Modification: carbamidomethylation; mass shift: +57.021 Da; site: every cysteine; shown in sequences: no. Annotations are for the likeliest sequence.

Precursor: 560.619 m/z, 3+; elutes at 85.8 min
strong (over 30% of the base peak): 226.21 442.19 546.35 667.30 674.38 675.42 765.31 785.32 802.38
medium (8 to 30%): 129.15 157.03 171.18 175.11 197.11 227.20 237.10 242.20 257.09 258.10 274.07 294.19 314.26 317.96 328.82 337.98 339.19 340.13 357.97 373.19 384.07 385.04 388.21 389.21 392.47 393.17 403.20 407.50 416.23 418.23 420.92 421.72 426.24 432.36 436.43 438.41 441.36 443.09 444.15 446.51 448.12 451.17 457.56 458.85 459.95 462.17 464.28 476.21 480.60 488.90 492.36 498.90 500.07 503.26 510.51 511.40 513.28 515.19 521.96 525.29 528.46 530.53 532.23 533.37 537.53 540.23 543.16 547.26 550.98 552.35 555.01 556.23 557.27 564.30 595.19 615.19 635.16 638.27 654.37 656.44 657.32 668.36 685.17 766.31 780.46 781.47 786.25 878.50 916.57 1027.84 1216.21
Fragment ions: 175.11 [y1], 388.21 [y3], 546.35 [y5], 674.38 [y6], 802.38 [y7], 226.21 [b2], 393.17 [b3], 197.11 [b3(2+)], 540.23 [b4], 765.31 [b6], 878.50 [b7], 657.32 [y6-NH3], 667.30 [b6-H3PO4], 780.46 [b7-H3PO4], 442.19 [b4-H3PO4 or y4-NH3], 547.26 [y5 iso1], 668.36 [b6-H3PO4 iso1], 675.42 [y6 iso1], 766.31 [b6 iso1]
Possible identities: {"KPS(ph)FPQLQQSANVR": "99%"}
Mods: phosphorylation on S3
Elemental formula: C70H115N22O24P
Bonds covered: 9 of 13
Protein match: Styryl dye vacuolar localization protein 3 (SVL3, Q03088)
Position in protein: 549-562
Taxon: Saccharomyces cerevisiae
Measured neutral mass: 1678.835 Da
Residues the ladder does not order: K1-P2, P5-Q6, S10-A11, N12-V13

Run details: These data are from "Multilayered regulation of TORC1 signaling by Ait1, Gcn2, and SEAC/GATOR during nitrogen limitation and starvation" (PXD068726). Organism(s): Saccharomyces cerevisiae. Proteins reduced/alkylated (TCEP, iodoacetamide), digested with LysC then trypsin, C18 desalted, phosphopeptides enriched with Ti(IV)-IMAC (flow-through kept for total protein); label-free LC-MS/MS on Orbitrap Fusion Lumos. Proteolysis was carried out with trypsin. The mass spectrometer was Orbitrap Fusion Lumos. Low-resolution MS/MS; allow 0.5 m/z on fragment masses.